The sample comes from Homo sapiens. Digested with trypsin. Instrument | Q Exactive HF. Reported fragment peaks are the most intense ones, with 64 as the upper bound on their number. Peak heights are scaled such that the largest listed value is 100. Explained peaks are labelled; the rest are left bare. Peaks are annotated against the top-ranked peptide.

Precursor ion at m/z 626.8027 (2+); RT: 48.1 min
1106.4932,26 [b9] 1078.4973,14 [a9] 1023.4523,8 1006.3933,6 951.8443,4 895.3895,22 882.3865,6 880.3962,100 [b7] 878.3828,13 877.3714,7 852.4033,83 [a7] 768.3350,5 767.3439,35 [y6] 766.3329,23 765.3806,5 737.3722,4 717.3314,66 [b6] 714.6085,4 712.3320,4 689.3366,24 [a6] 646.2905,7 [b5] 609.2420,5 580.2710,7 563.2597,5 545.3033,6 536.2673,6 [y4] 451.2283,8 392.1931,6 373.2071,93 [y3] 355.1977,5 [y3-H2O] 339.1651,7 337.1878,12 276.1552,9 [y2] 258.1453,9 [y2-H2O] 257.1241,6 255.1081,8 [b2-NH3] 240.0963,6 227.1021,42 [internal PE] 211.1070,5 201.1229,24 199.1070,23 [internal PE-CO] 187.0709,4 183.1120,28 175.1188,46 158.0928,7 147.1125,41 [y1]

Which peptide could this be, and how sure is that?
DRLTC[Carbamidomethyl]AYPEK
How sure: 0.99
Could also be: none

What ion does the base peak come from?
The m/z 880.3962 peak is b7, meaning the first 7 residues (DRLTCAY), charge 1+.